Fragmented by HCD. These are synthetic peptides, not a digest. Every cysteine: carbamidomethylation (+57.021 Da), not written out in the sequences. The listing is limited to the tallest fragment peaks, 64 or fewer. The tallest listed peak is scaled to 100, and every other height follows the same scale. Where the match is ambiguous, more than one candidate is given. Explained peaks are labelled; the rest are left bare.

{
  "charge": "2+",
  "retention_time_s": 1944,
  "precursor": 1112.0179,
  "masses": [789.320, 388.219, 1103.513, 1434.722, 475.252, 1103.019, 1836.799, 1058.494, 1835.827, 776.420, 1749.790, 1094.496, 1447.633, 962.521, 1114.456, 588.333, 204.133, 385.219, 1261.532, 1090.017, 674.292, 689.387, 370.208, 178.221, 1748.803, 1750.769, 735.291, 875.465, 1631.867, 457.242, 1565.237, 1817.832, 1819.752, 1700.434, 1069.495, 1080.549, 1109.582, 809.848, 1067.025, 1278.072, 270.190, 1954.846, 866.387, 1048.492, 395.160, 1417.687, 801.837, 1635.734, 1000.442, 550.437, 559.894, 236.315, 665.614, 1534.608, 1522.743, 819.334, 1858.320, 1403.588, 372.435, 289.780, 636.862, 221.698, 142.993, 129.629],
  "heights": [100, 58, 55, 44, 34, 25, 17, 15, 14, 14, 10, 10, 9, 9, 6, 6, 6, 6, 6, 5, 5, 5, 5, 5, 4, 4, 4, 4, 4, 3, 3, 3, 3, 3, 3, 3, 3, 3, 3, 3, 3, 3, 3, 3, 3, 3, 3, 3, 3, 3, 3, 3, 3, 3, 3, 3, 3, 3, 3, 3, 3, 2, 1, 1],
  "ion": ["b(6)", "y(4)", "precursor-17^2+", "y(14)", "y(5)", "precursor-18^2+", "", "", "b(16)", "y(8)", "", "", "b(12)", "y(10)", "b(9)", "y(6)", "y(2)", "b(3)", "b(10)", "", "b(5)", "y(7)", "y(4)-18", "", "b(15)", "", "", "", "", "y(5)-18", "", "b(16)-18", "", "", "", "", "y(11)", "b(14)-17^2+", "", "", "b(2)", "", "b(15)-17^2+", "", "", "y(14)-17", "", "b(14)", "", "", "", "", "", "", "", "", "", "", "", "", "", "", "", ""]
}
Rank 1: IRDCEDPNNFSVSTLSPSGK (prob. 99%)
Molecular formula: C92H147N27O35S
Monoisotopic mass: 2222.0274 Da
Precursor mass error: -2.7 ppm
Explained intensity: 74%
Bonds covered: 12 of 19
Order taken from the database: I1-R2, C4-E5, P7-N9, S11-V12, P17-S18, G19-K20